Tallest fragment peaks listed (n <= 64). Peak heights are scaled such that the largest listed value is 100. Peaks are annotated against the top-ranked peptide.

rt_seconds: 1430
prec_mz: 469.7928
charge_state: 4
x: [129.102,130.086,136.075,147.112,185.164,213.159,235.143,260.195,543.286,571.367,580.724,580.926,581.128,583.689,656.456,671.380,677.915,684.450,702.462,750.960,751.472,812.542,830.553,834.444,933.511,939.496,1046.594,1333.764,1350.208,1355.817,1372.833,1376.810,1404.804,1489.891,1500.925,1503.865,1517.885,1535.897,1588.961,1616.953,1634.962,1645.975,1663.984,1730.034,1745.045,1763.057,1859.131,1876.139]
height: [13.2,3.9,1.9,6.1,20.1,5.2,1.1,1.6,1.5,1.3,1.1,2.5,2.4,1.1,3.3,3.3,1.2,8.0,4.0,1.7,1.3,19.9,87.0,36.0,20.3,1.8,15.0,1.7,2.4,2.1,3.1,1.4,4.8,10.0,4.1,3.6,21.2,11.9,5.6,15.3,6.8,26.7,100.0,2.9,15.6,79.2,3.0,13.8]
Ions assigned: 147.112: y1 +K; 260.195: y2 +L; 702.462: y6; 830.553: y7 +K; 1372.833: y12; 1500.925: y13 +K; 750.960: y13(2+); 1663.984: y14 +Y; 1763.057: y15 +V; 213.159: b2 +IV; 1046.594: b9; 1616.953: b14; 1730.034: b15 +L; 129.102: y1-H2O; 130.086: y1-NH3; 684.450: y6-H2O; 812.542: y7-H2O; 1355.817: y12-NH3; 677.915: y12-H2O(2+); 1645.975: y14-H2O; 1745.045: y15-H2O; 185.164: a2; 1588.961: a14; 1876.139: p; 136.075: imm(Y)
Peptide call: IVYKIRSADKRSKALK
Confidence: 0.99
PTMs: none | Formula: C84H150N26O22 | Calculated monoisotopic mass: 1875.1418 Da | Precursor mass error: +0.2 ppm | Bonds covered: 8 of 15 | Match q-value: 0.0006 | Protein: ATP synthase F(0) complex subunit j, mitochondrial (ATP5MJ, P14790) | Position in protein: 34-49 | Observed mass: 1875.142 Da | Order not fixed by the main ion series: I5-D9, R11-A14

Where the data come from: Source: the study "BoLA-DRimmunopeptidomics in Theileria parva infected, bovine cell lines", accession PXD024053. The analysed material came from Bos taurus. Prep note: protease digestion skipped.